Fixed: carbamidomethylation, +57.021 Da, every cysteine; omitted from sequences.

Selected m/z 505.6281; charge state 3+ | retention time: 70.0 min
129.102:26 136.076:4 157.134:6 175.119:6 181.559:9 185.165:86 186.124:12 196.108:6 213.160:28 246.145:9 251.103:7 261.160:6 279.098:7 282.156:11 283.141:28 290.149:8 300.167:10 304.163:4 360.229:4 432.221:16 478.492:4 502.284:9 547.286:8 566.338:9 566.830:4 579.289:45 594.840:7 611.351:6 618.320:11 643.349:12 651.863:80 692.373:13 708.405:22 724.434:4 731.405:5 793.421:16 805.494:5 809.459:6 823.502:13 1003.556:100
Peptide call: VINGKPITIFQER
How sure: confident, 99%
PTMs: none
Calculated mass: 1513.8617 Da
Mass error: +0.5 ppm
Intensity explained: 74%
Backbone bonds with an ion: 10 of 12
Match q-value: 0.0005
Precursor neutral mass: 1513.862 Da
Peptide ends: one end was not made by the enzyme
Ions assigned:
129.102 26 ?
136.076 4 ?
157.134 6 ?
175.119 6 y1
181.559 9 ?
185.165 86 a2
186.124 12 int. GK
196.108 6 ?
213.160 28 b2
246.145 9 ?
251.103 7 ?
261.160 6 int. IF
279.098 7 ?
282.156 11 ?
283.141 28 ?
290.149 8 y4^2+
300.167 10 int. NGK
304.163 4 y2
360.229 4 ?
432.221 16 y3
478.492 4 ?
502.284 9 y8^2+
547.286 8 ?
566.338 9 ?
566.830 4 ?
579.289 45 y4
594.840 7 y10^2+
611.351 6 ?
618.320 11 ?
643.349 12 y11-NH3^2+
651.863 80 y11^2+
692.373 13 y5
708.405 22 y12^2+
724.434 4 ?
731.405 5 ?
793.421 16 y6
805.494 5 b8-H2O
809.459 6 ?
823.502 13 b8
1003.556 100 y8

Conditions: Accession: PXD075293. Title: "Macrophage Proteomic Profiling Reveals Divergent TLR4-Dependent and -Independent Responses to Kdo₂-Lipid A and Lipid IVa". Organism of origin: Mus musculus. Experimental condition: strain: immortalized bone-marrow-derived macrophages (iBMDM); material: cells; genotype: wild type; treatment: Pam3CSK4 priming then transfected Kdo2-lipid A (double stimulation); time: 6 h priming then 24 h transfection. Protein cleavage by trypsin. Tandem mass spectra were obtained on LTQ Orbitrap Elite by means of HCD fragmentation.